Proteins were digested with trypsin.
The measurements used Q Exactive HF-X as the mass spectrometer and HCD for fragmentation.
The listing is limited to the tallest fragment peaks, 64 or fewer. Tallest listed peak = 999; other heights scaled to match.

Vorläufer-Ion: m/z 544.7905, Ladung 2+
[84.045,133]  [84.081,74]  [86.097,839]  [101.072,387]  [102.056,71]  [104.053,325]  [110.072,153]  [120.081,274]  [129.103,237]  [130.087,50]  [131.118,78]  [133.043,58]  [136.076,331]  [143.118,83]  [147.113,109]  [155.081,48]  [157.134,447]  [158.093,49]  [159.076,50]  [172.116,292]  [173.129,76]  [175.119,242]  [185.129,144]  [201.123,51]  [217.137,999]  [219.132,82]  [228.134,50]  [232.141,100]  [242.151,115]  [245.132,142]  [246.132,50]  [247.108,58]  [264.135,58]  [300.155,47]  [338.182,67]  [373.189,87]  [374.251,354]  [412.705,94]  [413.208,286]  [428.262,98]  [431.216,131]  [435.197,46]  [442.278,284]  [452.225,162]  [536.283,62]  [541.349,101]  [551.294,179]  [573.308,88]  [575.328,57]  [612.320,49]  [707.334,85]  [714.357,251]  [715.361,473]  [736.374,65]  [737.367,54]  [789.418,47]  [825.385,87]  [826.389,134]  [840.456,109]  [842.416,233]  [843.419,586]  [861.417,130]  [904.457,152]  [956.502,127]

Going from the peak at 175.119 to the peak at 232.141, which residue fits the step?
Between the peaks lies a gap of 57.022, matching glycine (G), for which the residue mass is 57.021.

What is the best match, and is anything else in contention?
AIDTM(+15.99)VPIGR 0.99

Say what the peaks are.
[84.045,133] [?]  [84.081,74] [?]  [86.097,839] [imm L/I]  [101.072,387] [?]  [102.056,71] [?]  [104.053,325] [imm M]  [110.072,153] [?]  [120.081,274] [?]  [129.103,237] [?]  [130.087,50] [?]  [131.118,78] [?]  [133.043,58] [?]  [136.076,331] [?]  [143.118,83] [?]  [147.113,109] [?]  [155.081,48] [?]  [157.134,447] [a2]  [158.093,49] [y1-NH3]  [159.076,50] [?]  [172.116,292] [?]  [173.129,76] [?]  [175.119,242] [y1]  [185.129,144] [b2]  [201.123,51] [?]  [217.137,999] [?]  [219.132,82] [?]  [228.134,50] [?]  [232.141,100] [y2]  [242.151,115] [?]  [245.132,142] [?]  [246.132,50] [?]  [247.108,58] [?]  [264.135,58] [?]  [300.155,47] [b3]  [338.182,67] [?]  [373.189,87] [?]  [374.251,354] [?]  [412.705,94] [?]  [413.208,286] [?]  [428.262,98] [?]  [431.216,131] [?]  [435.197,46] [?]  [442.278,284] [y4]  [452.225,162] [?]  [536.283,62] [precursor-NH3²⁺]  [541.349,101] [y5]  [551.294,179] [?]  [573.308,88] [?]  [575.328,57] [?]  [612.320,49] [?]  [707.334,85] [?]  [714.357,251] [?]  [715.361,473] [?]  [736.374,65] [?]  [737.367,54] [?]  [789.418,47] [?]  [825.385,87] [?]  [826.389,134] [?]  [840.456,109] [y8-CH4SO]  [842.416,233] [?]  [843.419,586] [?]  [861.417,130] [?]  [904.457,152] [y8]  [956.502,127] [?]
Another precursor seems to contribute: MLQYVNYR (2+, m/z 543.77): b2 (245.132) | y2 (338.182) | b3 (373.189) | y3 (452.225) | y4 (551.294) | y5 (714.357) | y6 (842.416)